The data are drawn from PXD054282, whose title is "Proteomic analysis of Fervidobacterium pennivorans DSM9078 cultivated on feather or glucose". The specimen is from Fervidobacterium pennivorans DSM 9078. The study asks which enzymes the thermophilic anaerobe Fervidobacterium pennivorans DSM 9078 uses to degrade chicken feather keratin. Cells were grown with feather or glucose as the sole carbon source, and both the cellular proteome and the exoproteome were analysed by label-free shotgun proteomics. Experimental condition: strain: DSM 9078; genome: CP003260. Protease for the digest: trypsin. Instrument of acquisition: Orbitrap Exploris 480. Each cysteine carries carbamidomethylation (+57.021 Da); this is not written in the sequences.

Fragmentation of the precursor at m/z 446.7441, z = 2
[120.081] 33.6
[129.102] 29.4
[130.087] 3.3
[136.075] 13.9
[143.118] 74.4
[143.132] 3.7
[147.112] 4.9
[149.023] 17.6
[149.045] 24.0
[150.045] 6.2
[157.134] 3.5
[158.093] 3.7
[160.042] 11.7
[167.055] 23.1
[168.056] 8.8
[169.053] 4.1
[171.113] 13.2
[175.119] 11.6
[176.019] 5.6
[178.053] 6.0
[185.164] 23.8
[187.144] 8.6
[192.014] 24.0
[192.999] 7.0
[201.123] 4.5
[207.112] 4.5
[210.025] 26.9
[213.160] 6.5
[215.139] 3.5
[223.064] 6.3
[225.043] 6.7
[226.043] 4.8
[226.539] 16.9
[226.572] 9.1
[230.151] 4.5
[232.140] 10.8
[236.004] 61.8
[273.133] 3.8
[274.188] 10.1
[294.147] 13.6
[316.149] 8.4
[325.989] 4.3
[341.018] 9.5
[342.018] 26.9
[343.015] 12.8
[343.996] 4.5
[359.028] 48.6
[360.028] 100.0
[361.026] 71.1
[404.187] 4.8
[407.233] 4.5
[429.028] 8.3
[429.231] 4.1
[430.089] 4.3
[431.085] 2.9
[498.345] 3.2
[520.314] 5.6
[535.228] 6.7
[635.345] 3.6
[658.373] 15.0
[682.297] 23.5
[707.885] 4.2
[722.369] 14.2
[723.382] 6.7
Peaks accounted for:
| m/z | ion |
|---|---|
| 147.112 | y1 +K |
| 294.147 | y2 +M[+15.9949] |
| 407.233 | y3 +I |
| 520.314 | y4 +L |
| 635.345 | y5 +D |
| 722.369 | y6 +S |
| 171.113 | b2 +GI |
| 129.102 | y1-H2O |
| 130.087 | y1-NH3 |
| 658.373 | y6-CH4SO |
| 143.118 | a2 |
| 230.151 | a3 |
Suggested sequence: GISDLIM[+15.9949]K
Assignment confidence: 90%
Modified residues: oxidation on M7 | Precursor mass error: +0.1 ppm | Explained intensity: 19% | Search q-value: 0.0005 | Protein's organism: Fervidobacterium pennivorans | Observed mass: 891.474 Da | Residues whose order the peaks leave open: G1-I2